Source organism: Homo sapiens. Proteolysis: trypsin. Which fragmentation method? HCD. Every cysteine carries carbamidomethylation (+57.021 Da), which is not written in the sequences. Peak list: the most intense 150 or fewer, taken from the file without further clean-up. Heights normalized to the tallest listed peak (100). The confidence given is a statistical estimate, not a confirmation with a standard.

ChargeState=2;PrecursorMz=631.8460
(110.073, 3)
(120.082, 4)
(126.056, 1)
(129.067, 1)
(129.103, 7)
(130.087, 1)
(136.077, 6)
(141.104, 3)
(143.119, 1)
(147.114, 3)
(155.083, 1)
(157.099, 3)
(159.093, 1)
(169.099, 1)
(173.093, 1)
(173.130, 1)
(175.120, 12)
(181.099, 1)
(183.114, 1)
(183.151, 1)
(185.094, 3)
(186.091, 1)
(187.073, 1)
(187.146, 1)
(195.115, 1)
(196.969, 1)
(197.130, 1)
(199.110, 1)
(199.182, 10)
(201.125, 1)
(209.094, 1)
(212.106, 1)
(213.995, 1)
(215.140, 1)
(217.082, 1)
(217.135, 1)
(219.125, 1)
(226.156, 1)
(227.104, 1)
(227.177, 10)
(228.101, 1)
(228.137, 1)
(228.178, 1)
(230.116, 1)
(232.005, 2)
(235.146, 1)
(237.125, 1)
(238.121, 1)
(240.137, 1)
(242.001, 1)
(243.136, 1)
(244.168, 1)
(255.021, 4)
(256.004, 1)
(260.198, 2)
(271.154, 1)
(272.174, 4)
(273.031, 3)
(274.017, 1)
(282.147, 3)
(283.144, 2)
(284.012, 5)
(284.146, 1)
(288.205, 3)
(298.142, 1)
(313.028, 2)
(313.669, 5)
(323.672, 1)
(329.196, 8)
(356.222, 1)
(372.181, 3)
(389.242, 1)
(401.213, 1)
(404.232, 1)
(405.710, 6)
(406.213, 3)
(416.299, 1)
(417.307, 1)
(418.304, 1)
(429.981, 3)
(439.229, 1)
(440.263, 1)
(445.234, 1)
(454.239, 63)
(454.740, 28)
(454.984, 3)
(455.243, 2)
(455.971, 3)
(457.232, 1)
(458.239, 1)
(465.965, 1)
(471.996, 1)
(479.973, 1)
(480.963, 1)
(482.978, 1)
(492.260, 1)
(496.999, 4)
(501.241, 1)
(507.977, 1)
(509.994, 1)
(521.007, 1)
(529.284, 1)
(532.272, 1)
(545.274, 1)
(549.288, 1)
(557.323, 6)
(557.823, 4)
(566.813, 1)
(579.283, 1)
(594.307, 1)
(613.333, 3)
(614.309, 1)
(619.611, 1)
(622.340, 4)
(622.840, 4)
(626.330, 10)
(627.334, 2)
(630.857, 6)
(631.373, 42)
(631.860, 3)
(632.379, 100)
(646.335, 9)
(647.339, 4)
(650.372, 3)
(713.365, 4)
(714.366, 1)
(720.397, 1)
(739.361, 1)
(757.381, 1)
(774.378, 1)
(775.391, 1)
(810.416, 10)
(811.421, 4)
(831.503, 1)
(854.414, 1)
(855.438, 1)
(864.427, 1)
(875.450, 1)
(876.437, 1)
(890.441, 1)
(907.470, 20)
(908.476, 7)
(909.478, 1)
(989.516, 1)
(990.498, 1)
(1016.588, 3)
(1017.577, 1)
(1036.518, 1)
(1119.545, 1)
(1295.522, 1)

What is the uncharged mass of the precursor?
Mass (neutral) 1261.677 Da, computed as (m/z − 1.00728) × 2.

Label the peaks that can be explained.
- y1, 175.120
- y3, 329.196
- y6, 626.330
- y6++, 313.669
- y7, 713.365
- y8, 810.416
- y8++, 405.710
- y9, 907.470
- y9++, 454.239
- y10, 1036.518
- b2, 227.177
- b3, 356.222
- y9-NH3, 890.441
- y9-H2O++, 445.234
- a2, 199.182
- internal PA-CO, 141.104
- internal PG, 155.083
- internal PS-CO, 157.099
- internal PA, 169.099
- internal PS, 185.094
- internal PP, 195.115
- internal EP-CO, 199.110
- internal EP-H2O, 209.094
- internal LE-CO, 215.140
- internal EP, 227.104
- internal LE, 243.136
- internal PPS, 282.147
- internal PAE, 298.142
- internal PPSPAE, 579.283
- b2 M+1, 228.178
- y8++ M+1, 406.213
- y9++ M+1, 454.740
- y9++ M+2, 455.243
- y6 M+1, 627.334
- y7 M+1, 714.366
- y8 M+1, 811.421
- y9 M+1, 908.476
- y9 M+2, 909.478

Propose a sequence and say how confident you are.
LLEPPSPAEPGR (confidence 99%)